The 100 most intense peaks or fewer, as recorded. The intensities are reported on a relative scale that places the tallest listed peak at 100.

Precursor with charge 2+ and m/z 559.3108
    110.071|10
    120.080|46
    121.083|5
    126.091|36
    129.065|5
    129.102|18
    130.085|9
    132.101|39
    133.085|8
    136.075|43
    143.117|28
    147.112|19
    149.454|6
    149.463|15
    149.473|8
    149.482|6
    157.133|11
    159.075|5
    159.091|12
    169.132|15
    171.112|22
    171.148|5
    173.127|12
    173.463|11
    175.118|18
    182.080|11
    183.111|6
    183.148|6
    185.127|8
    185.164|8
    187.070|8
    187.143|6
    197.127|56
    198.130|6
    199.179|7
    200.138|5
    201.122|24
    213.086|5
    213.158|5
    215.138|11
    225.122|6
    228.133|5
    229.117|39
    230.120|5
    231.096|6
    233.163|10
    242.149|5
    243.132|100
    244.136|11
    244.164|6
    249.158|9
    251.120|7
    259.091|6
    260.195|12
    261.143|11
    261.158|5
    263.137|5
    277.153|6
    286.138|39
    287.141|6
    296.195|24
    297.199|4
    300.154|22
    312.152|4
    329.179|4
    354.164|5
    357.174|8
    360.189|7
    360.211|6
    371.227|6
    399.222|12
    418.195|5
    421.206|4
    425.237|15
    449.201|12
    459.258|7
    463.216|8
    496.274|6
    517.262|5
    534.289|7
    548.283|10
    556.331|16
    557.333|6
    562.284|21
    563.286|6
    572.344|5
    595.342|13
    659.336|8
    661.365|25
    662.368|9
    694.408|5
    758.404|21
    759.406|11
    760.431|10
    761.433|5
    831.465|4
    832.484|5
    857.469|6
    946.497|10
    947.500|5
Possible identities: {"IGEVYPVVEL": "99%"}
Molecular formula: C53H84N10O16
Calculated mass: 1116.6067 Da
Cleavages seen: 8 of 9
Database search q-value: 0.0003
Precursor neutral mass: 1116.607 Da
Stretches of unproven order: I1-G2
Fragment matches: y1+ 132.101, y2+ 261.143, y3+ 360.211, y5+ 556.331, b2+ 171.112, b3+ 300.154, b4+ 399.222, b5+ 562.284, b6+ 659.336, b7+ 758.404, b8+ 857.469, y2-H2O+ 243.132, a2+ 143.117, a4+ 371.227, a5+ 534.289, int(GEV) 286.138, int(PVV) 296.195, int(VYP) 360.189, int(PVVE) 425.237, int(GEVY) 449.201, int(VYPV) 459.258, imm(Y) 136.075, y2-H2O+ isotope 244.136, int(GEV) isotope 287.141, int(PVV) isotope 297.199, y5+ isotope 557.333, b5+ isotope 563.286, b7+ isotope 759.406

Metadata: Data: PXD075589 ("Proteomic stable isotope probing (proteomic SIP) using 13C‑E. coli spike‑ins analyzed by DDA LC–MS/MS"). The sample: organism: mouse gut microbiome with Escherichia coli spike-in; material: feces peptides spiked with E. coli peptides; treatment: 13C-labeled E. coli peptide spike-in; dose: 50 atom% 13C. Enzyme: trypsin. Precursors were fragmented using HCD; instrument: Orbitrap Fusion.